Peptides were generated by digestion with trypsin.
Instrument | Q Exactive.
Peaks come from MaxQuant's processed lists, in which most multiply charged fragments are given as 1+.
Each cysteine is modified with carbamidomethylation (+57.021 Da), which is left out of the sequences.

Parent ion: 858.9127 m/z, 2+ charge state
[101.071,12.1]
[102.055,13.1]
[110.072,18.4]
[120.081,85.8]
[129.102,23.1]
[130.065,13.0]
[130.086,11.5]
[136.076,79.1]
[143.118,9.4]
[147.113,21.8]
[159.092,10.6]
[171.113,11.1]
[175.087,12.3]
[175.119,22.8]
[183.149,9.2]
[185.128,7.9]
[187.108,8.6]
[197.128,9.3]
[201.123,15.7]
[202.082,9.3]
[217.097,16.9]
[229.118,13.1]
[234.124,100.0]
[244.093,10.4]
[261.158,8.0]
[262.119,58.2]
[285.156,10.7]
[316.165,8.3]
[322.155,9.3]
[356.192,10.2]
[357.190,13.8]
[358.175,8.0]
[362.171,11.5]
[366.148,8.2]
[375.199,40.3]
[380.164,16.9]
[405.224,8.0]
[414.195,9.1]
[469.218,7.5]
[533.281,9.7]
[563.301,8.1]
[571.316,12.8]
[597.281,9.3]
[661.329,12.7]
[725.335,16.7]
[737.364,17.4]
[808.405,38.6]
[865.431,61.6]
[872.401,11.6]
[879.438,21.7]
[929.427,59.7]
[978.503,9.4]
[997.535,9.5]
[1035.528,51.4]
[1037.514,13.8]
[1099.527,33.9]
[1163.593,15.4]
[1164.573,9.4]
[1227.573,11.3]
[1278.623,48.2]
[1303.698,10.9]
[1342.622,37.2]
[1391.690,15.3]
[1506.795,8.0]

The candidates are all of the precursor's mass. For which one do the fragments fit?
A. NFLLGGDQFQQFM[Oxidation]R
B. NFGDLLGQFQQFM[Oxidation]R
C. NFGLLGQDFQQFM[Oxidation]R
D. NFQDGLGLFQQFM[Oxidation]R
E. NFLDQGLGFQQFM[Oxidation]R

Answer: E

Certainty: high
Peak identities: imm Q (101.071); imm F (120.081); y1 (175.119); a2 (234.124); b2 (262.119); y2 (322.155); internal QGLG (356.192); b3-H2O (357.190); b3-NH3 (358.175); b3 (375.199); y3-CH4SO (405.224); internal LDQG (414.195); y3 (469.218); y4-CH4SO (533.281); y4 (597.281); y5 (725.335); y6-CH4SO (808.405); y7-CH4SO (865.431); y6 (872.401); y7 (929.427); y9-CH4SO (1035.528); y9 (1099.527); y10-CH4SO (1163.593); y10 (1227.573); y11-CH4SO (1278.623); y11 (1342.622)